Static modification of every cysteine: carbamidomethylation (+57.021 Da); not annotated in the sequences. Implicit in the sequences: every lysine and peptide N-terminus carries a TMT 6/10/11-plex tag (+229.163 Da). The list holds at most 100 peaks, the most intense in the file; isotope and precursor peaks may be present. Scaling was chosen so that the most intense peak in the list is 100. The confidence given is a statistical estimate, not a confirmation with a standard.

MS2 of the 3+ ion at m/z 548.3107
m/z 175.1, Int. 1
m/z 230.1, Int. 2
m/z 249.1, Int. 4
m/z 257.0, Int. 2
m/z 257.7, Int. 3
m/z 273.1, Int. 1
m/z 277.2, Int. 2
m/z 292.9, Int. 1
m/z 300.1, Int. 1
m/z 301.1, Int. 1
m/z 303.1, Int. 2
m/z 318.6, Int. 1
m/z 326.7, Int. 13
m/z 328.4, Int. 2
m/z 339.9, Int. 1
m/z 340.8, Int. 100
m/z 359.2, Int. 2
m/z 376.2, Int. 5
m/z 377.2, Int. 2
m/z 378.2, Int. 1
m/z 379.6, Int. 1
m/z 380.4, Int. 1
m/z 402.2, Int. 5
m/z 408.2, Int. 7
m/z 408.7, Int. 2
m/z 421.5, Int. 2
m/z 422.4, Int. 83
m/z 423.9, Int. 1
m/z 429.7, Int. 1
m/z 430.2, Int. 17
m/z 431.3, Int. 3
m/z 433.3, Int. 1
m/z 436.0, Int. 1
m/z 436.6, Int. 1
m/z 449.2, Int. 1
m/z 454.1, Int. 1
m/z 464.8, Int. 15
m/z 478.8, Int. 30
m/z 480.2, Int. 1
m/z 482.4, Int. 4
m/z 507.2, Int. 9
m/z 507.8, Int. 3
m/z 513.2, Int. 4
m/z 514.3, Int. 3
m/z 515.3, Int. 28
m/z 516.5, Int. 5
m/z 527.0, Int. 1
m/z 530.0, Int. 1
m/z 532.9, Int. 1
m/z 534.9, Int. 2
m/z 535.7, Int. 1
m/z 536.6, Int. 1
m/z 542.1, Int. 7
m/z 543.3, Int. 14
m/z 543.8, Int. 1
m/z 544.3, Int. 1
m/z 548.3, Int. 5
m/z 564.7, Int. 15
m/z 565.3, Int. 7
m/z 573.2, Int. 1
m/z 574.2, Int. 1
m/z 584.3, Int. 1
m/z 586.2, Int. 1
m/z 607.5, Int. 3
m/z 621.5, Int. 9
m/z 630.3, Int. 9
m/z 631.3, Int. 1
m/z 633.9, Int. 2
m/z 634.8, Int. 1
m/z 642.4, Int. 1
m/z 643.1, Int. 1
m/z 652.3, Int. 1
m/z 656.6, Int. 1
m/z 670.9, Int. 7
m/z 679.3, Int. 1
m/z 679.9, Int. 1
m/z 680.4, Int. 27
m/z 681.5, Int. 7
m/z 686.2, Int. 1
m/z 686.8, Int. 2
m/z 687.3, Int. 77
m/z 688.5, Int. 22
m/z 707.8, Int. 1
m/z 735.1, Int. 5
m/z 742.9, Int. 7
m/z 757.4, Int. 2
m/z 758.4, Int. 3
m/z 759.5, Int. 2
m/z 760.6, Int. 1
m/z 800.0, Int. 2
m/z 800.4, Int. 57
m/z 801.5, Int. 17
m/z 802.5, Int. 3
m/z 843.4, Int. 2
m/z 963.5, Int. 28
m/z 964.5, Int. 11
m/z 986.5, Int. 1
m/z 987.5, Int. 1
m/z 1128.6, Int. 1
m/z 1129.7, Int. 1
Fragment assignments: 515.3 = y4, 630.3 = y5, 687.3 = y6, 800.4 = y7, 963.5 = y8, 482.4 = y8^2, 607.5 = y10^2, 430.2 = b2, 543.3 = b3, 680.4 = b4, 340.8 = b4^2, 843.4 = b5, 422.4 = b5^2, 478.8 = b6^2, 507.2 = b7^2, 564.7 = b8^2, 621.5 = b9^2, 670.9 = b10^2, 735.1 = b11^2, 633.9 = y11-H2O^2, 431.3 = b2 isotope, 516.5 = y4 isotope, 631.3 = y5 isotope, 681.5 = b4 isotope, 688.5 = y6 isotope, 801.5 = y7 isotope, 964.5 = y8 isotope
Match: EAIHYIGDLVQR
How sure: near certain, 99%
Other possibilities: n/a
PTMs: only the fixed ones; Chemical formula: C71[13C]4H120N19[15N]O21; Explained intensity: 78%; Cleavages seen: 10 of 11; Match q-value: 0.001; Protein match: DNA-directed RNA polymerase subunit alpha (rpoA, P0A7Z6); Location: 273-284; Measured neutral mass: 1641.910 Da; Stretches of unproven order: E1-A2

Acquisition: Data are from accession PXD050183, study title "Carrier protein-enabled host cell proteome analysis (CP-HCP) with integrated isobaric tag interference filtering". Sample source (organism): Escherichia coli. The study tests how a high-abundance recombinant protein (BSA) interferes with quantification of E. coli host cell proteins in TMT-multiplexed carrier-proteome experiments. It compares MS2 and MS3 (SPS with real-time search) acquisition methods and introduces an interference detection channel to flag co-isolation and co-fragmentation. Experimental condition: strain: DH5-alpha; material: cell lysate digest; medium: LB broth. Cleaved with trypsin. MS instrument: Orbitrap Fusion | fragmentation: CID. Fragment m/z values are accurate only to about 0.5.